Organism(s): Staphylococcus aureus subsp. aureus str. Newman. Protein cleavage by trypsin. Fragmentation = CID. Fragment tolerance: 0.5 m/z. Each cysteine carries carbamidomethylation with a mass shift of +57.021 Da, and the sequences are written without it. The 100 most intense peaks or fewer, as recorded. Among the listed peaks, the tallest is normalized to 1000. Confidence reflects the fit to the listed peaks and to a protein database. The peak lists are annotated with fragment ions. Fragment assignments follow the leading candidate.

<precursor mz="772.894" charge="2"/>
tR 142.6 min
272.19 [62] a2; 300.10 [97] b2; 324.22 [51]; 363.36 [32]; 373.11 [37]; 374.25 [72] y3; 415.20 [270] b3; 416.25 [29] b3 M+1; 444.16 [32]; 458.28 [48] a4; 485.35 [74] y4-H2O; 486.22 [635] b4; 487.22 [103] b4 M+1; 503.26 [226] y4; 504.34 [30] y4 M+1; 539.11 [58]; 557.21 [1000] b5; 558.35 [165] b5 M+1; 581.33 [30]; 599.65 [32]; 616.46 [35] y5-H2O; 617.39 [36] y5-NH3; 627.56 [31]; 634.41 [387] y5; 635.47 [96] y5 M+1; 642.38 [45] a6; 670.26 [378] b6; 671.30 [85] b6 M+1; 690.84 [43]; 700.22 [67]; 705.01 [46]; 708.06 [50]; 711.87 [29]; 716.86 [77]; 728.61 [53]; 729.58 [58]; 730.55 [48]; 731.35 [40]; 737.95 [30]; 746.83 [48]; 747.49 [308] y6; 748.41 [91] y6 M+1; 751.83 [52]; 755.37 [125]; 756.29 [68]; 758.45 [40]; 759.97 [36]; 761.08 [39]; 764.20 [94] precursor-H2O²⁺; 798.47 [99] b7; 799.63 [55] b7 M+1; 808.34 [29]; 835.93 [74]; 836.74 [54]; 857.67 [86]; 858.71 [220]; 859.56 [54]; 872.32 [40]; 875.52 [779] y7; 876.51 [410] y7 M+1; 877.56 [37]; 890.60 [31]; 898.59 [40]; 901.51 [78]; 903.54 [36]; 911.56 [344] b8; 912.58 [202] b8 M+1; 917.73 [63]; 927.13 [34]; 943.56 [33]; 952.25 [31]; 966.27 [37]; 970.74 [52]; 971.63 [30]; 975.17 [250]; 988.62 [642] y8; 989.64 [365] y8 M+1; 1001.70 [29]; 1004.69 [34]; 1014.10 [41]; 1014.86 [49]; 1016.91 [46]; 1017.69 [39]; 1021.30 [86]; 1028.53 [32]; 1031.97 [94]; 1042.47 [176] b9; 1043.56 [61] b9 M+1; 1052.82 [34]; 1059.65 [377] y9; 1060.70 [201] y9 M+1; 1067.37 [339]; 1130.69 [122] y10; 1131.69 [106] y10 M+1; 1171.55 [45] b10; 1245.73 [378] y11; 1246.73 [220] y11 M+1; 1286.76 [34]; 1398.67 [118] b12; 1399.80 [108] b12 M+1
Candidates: {"[Delta:H(2)C(2)]-ICDAAIQLMENIK": 0.90}
Modifications: an acetaldehyde adduct on the N-terminus
Share of listed intensity explained: 73%
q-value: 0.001
Protein: Pyruvate carboxylase (pycA, A0A0H3JRU9)
Precursor neutral mass: 1543.773 Da